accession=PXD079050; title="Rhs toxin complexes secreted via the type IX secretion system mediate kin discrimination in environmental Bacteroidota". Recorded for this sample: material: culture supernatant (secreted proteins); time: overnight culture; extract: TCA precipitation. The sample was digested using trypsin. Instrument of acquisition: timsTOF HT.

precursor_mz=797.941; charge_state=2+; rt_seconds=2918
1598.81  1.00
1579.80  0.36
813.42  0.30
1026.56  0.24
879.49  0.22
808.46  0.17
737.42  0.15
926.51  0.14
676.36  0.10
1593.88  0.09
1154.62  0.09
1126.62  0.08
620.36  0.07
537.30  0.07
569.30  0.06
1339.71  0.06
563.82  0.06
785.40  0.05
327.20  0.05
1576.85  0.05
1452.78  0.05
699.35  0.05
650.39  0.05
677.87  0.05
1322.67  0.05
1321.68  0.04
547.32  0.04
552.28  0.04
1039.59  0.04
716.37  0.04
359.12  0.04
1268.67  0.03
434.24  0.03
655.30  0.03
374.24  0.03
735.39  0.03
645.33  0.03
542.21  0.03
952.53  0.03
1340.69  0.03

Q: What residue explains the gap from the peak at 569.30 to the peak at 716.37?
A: The spacing of 147.07 matches phenylalanine (F), whose residue mass is 147.07.

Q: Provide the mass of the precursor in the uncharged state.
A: 1593.867 Da; that is (m/z − 1.00728) times 2.

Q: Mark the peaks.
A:
y3 +NLK: 374.24
y4 +Y: 537.30
y5 +L: 650.39
y6 +S: 737.42
y7 +A: 808.46
y8 +A: 879.49
y9 +F: 1026.56
y10 +Q: 1154.62
y11 +N: 1268.67
y12 +A: 1339.71
y13 +I: 1452.78
b4: 327.20
b6 +NQ: 569.30
b7 +F: 716.37
y12-NH3: 1322.67
b6-NH3: 552.28
b7-NH3: 699.35

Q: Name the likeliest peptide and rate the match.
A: AAIANQFAASLYNLK, firm, 99%